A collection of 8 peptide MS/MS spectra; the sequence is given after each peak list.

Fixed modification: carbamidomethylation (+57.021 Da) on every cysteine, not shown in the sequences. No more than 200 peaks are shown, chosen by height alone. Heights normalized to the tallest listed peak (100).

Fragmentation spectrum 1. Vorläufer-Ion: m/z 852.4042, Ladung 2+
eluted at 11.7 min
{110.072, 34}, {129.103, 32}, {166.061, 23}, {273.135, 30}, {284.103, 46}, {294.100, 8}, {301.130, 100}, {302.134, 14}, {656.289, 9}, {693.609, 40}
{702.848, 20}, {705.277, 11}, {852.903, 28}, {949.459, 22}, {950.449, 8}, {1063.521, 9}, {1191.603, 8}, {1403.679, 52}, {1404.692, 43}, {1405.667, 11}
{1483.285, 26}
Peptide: YHPDKNPDEGEKFK (90%)
Monoisotopic mass: 1702.7951 Da; Organism: Homo sapiens; Observed mass: 1702.794 Da
Peak annotations: 110.072 = imm H | 129.103 = y1-H2O+ | 273.135 = a2+ | 301.130 = b2+ | 302.134 = b2+ 13C | 656.289 = internal PDEGEK | 949.459 = y8+ | 1063.521 = y9+ | 1191.603 = y10+ | 1403.679 = y12+ | 1404.692 = y12+ 13C

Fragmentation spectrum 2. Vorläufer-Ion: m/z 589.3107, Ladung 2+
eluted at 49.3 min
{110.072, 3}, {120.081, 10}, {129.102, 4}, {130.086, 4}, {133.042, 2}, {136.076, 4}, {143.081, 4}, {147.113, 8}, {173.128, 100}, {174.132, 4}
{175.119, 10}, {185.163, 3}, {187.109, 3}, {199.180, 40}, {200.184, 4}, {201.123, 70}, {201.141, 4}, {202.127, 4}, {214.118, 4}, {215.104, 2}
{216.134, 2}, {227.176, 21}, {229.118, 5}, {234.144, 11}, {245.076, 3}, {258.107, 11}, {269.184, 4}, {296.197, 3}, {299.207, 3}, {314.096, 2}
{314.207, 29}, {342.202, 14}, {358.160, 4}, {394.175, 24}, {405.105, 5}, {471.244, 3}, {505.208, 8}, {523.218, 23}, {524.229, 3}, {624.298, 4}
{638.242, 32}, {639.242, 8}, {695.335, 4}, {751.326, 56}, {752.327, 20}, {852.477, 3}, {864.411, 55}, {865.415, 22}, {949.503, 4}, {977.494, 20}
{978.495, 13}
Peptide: SLILLDECSK (99%)
Monoisotopic mass: 1176.6060 Da; Organism: Homo sapiens; Observed mass: 1176.607 Da
Peak annotations: 129.102 = y1-H2O+ | 130.086 = y1-NH3+ | 133.042 = imm C(cam) | 147.113 = y1+ | 173.128 = a2+ | 174.132 = a2+ 13C | 199.180 = internal LI-CO | 200.184 = internal LI-CO 13C | 201.123 = b2+ | 202.127 = b2+ 13C | 216.134 = y2-H2O+ | 227.176 = internal LI | 229.118 = internal LD | 234.144 = y2+ | 245.076 = internal DE | 296.197 = b3-H2O+ | 314.207 = b3+ | 342.202 = internal LLD | 358.160 = internal LDE | 394.175 = y3+ | 405.105 = internal DEC | 471.244 = internal LLDE | 505.208 = y4-H2O+ | 523.218 = y4+ | 638.242 = y5+ | 639.242 = y5+ 13C | 751.326 = y6+ | 752.327 = y6+ 13C | 864.411 = y7+ | 865.415 = y7+ 13C | 977.494 = y8+ | 978.495 = y8+ 13C

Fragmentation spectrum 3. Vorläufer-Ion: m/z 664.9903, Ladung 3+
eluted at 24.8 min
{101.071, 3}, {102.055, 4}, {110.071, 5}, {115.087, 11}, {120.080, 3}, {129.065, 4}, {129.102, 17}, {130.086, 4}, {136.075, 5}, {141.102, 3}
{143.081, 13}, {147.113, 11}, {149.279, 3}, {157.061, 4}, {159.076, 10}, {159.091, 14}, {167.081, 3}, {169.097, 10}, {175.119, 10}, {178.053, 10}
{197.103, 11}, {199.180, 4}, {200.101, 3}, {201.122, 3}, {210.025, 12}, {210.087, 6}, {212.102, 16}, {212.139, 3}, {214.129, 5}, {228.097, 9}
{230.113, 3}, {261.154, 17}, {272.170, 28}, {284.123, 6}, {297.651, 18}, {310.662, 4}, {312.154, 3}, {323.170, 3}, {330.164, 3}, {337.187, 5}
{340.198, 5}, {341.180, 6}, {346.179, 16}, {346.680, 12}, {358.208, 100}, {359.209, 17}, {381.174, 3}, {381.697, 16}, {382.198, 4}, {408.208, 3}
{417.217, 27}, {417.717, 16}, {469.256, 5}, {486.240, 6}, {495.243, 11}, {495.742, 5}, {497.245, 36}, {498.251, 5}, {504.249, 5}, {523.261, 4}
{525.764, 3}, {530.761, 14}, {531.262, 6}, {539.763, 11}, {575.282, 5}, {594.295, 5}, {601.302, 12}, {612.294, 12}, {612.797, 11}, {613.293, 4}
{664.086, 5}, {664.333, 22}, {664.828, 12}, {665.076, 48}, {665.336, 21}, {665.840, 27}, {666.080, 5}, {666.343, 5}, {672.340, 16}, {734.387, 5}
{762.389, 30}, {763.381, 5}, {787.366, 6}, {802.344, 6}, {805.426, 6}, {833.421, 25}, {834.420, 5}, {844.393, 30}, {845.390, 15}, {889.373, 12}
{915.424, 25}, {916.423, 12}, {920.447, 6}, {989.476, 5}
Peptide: GRPGEPPAASSAAGDAGWPNK (99%)
Monoisotopic mass: 1991.9450 Da; Organism: Homo sapiens; Observed mass: 1991.949 Da
Peak annotations: 101.071 = internal AG-CO | 102.055 = imm E | 115.087 = internal AA-CO | 129.065 = internal AG | 129.102 = y1-H2O+ | 130.086 = y1-NH3+ | 141.102 = internal PA-CO | 143.081 = internal AA | 147.113 = y1+ | 159.076 = internal AS | 159.091 = imm W | 169.097 = internal PA | 197.103 = b2-NH3+ | 200.101 = internal AAG | 212.102 = internal PN | 214.129 = b2+ | 230.113 = internal AAS | 261.154 = y2+ | 284.123 = internal PGE | 297.651 = b6++ | 337.187 = internal PPAA | 340.198 = y3-H2O+ | 341.180 = y3-NH3+ | 346.179 = b7++ | 346.680 = b7++ 13C | 358.208 = y3+ | 359.209 = y3+ 13C | 381.174 = internal PGEP | 381.697 = b8++ | 382.198 = b8++ 13C | 408.208 = b9-H2O++ | 417.217 = b9++ | 417.717 = b9++ 13C | 495.243 = b11-H2O++ | 495.742 = b11-H2O++ 13C | 497.245 = b5+ | 498.251 = b5+ 13C | 504.249 = b11++ | 530.761 = b12-H2O++ | 531.262 = b12-H2O++ 13C | 539.763 = b12++ | 575.282 = b13++ | 594.295 = b6+ | 601.302 = y5+ | 672.340 = y6+ | 734.387 = a8+ | 762.389 = b8+ | 787.366 = y7+ | 805.426 = a9+ | 833.421 = b9+ | 834.420 = b9+ 13C | 844.393 = y8+ | 845.390 = y8+ 13C | 915.424 = y9+ | 916.423 = y9+ 13C | 920.447 = b10+ | 989.476 = b11-H2O+

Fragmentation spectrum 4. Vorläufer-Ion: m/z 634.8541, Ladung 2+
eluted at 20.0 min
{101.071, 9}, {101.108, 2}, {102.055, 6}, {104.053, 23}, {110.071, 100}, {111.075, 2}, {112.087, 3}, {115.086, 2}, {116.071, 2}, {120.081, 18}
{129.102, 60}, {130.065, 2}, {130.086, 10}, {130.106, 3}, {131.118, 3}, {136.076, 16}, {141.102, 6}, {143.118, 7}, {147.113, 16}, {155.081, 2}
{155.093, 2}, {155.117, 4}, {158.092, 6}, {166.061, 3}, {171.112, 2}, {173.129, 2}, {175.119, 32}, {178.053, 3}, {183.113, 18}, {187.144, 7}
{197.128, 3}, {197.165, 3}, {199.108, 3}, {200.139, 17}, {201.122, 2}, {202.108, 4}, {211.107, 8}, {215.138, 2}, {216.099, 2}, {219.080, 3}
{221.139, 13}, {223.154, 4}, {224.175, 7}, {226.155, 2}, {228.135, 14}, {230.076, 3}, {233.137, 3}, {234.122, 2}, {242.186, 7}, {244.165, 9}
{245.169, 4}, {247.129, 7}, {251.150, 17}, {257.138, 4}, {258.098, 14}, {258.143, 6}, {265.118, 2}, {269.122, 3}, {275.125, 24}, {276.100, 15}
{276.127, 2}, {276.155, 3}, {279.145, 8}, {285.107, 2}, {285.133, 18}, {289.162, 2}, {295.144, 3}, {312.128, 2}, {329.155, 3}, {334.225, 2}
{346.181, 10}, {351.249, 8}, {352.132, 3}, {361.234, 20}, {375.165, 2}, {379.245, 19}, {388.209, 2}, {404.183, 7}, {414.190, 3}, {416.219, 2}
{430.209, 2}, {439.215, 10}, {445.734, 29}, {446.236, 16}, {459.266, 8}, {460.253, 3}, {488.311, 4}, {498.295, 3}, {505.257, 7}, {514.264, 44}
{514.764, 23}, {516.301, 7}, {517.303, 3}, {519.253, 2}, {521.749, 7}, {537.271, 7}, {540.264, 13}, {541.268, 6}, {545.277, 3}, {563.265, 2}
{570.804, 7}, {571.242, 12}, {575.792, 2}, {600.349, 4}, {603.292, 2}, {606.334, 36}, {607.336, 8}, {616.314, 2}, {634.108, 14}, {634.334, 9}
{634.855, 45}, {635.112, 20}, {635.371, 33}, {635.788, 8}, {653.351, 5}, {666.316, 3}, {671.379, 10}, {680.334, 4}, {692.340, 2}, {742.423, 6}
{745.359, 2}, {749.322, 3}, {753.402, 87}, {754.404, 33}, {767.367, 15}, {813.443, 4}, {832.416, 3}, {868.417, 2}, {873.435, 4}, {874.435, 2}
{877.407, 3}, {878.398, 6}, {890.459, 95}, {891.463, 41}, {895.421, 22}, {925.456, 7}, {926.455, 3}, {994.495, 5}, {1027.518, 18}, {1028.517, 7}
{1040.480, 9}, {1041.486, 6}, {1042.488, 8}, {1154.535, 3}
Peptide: KLHHFFIGNR (99%)
Monoisotopic mass: 1267.6938 Da; Organism: Homo sapiens; Observed mass: 1267.694 Da
Peak annotations: 101.108 = a1+ | 110.071 = imm H | 111.075 = imm H 13C | 112.087 = imm R-NH3 | 120.081 = imm F | 143.118 = internal IG-CO | 158.092 = y1-NH3+ | 171.112 = internal IG | 175.119 = y1+ | 223.154 = internal LH-CO | 224.175 = b2-H2O+ | 242.186 = b2+ | 247.129 = internal HH-CO | 251.150 = internal LH | 257.138 = internal HF-CO | 275.125 = internal HH | 276.127 = internal HH 13C | 285.133 = internal HF | 289.162 = y2+ | 295.144 = internal FF | 329.155 = y3-NH3+ | 346.181 = y3+ | 351.249 = a3+ | 361.234 = b3-H2O+ | 379.245 = b3+ | 388.209 = internal LHH | 445.734 = y7++ | 446.236 = y7++ 13C | 459.266 = y4+ | 488.311 = a4+ | 498.295 = b4-H2O+ | 514.264 = y8++ | 514.764 = y8++ 13C | 516.301 = b4+ | 517.303 = b4+ 13C | 570.804 = y9++ | 606.334 = y5+ | 607.336 = y5+ 13C | 634.855 = p++ | 753.402 = y6+ | 754.404 = y6+ 13C | 873.435 = y7-NH3+ | 874.435 = y7-NH3+ 13C | 890.459 = y7+ | 891.463 = y7+ 13C | 1027.518 = y8+ | 1028.517 = y8+ 13C

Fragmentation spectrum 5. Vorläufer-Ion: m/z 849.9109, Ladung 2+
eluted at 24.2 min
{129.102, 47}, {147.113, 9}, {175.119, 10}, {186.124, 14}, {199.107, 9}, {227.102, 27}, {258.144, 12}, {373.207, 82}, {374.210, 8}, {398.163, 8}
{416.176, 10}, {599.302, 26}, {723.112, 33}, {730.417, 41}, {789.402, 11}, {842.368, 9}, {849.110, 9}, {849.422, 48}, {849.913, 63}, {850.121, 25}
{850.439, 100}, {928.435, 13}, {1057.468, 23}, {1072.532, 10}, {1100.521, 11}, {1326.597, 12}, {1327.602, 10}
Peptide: KGDDLLETNNPEPEK (99%)
Monoisotopic mass: 1697.8108 Da; Organism: Homo sapiens; Observed mass: 1697.807 Da
Peak annotations: 129.102 = y1-H2O+ | 147.113 = y1+ | 186.124 = b2+ | 199.107 = internal PE-CO | 227.102 = internal PE | 258.144 = y2-H2O+ | 373.207 = y3+ | 374.210 = y3+ 13C | 398.163 = b4-H2O+ | 416.176 = b4+ | 599.302 = y5+ | 849.913 = p++ | 928.435 = y8+ | 1057.468 = y9+ | 1100.521 = b10+

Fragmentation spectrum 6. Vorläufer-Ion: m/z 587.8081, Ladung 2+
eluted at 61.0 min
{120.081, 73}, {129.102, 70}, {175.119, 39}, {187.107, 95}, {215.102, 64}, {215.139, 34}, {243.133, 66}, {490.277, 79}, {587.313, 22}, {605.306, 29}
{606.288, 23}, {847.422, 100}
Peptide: DVLEIDFPAR (99%)
Monoisotopic mass: 1173.6030 Da; Organism: Homo sapiens; Observed mass: 1173.602 Da
Peak annotations: 120.081 = imm F | 175.119 = y1+ | 187.107 = a2+ | 215.102 = b2+ | 215.139 = internal LE-CO | 243.133 = internal LE | 490.277 = y4+ | 605.306 = y5+ | 847.422 = y7+

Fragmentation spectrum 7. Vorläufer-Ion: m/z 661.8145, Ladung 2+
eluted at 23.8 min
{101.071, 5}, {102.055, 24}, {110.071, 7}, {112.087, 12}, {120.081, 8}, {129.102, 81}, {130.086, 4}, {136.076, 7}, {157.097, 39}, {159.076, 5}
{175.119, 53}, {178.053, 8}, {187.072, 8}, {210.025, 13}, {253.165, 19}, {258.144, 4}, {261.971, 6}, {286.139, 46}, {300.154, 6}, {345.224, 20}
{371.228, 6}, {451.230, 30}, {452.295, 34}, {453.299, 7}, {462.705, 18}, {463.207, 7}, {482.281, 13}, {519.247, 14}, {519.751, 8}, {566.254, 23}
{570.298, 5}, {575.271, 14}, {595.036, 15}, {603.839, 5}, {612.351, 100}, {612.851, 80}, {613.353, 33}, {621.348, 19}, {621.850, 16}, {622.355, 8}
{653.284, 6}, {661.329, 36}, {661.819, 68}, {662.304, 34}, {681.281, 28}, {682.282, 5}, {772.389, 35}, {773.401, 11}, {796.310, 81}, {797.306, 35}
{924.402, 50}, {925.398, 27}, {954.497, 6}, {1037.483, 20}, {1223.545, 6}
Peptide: VGELKDDDFER (99%)
Monoisotopic mass: 1321.6150 Da; Organism: Homo sapiens; Observed mass: 1321.614 Da
Peak annotations: 102.055 = imm E | 112.087 = imm R-NH3 | 120.081 = imm F | 129.102 = a2+ | 157.097 = b2+ | 159.076 = internal GE-CO | 175.119 = y1+ | 187.072 = internal GE | 258.144 = a3+ | 286.139 = b3+ | 300.154 = internal GEL | 371.228 = internal ELK | 451.230 = y3+ | 462.705 = y7++ | 463.207 = y7++ 13C | 519.247 = y8++ | 519.751 = y8++ 13C | 566.254 = y4+ | 681.281 = y5+ | 682.282 = y5+ 13C | 796.310 = y6+ | 797.306 = y6+ 13C | 924.402 = y7+ | 925.398 = y7+ 13C | 1037.483 = y8+ | 1223.545 = y10+

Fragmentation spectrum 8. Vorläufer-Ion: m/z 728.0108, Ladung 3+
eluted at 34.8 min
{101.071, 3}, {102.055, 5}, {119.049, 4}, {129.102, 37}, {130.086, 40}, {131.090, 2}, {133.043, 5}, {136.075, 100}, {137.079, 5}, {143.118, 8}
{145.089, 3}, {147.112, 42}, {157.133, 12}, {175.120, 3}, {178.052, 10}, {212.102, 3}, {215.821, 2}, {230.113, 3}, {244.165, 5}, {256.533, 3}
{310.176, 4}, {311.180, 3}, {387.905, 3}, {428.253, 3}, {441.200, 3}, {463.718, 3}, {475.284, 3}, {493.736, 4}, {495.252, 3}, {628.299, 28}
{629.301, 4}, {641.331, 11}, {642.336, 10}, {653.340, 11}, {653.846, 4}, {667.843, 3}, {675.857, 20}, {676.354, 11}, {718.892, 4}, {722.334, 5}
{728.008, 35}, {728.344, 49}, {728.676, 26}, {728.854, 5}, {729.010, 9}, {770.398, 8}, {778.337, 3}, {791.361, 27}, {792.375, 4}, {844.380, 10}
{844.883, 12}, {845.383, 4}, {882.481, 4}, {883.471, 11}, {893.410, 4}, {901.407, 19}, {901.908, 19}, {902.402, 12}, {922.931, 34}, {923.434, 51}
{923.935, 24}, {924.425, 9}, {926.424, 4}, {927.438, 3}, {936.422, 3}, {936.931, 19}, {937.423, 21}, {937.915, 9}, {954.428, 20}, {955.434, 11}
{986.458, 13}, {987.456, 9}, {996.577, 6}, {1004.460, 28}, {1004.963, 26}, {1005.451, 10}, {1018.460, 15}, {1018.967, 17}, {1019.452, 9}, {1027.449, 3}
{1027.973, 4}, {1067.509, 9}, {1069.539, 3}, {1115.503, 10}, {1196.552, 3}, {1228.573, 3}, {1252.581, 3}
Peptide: AIDRGDYYLEGYRDNAYK (99%)
Monoisotopic mass: 2181.0127 Da; Organism: Homo sapiens; Observed mass: 2181.011 Da
Peak annotations: 102.055 = imm E | 129.102 = y1-H2O+ | 130.086 = y1-NH3+ | 131.090 = y1-NH3+ 13C | 136.075 = imm Y | 137.079 = imm Y 13C | 147.112 = y1+ | 157.133 = a2+ | 310.176 = y2+ | 493.736 = y8++ | 495.252 = y4+ | 628.299 = b6+ | 629.301 = b6+ 13C | 722.334 = p-NH3+++ | 728.008 = p+++ | 728.344 = p+++ 13C | 728.676 = p+++ 13C2 | 729.010 = p+++ 13C3 | 791.361 = b7+ | 844.380 = b14++ | 844.883 = b14++ 13C | 845.383 = b14++ 13C2 | 901.407 = b15++ | 901.908 = b15++ 13C | 902.402 = b15++ 13C2 | 936.422 = b8-H2O+ | 936.931 = b16++ | 954.428 = b8+ | 955.434 = b8+ 13C | 986.458 = y8+ | 987.456 = y8+ 13C | 1018.460 = b17++ | 1018.967 = b17++ 13C | 1067.509 = b9+ | 1115.503 = y9+ | 1196.552 = b10+ | 1228.573 = y10+

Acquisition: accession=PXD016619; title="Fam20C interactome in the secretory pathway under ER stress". organism=Homo sapiens. Recorded for this sample: strain: HepG2; material: cells; genotype: FLAG-tagged Fam20C overexpression; extract: anti-FLAG immunoprecipitation, in-gel digest. Peptides were produced with trypsin as the protease. These are HCD spectra acquired on Q Exactive.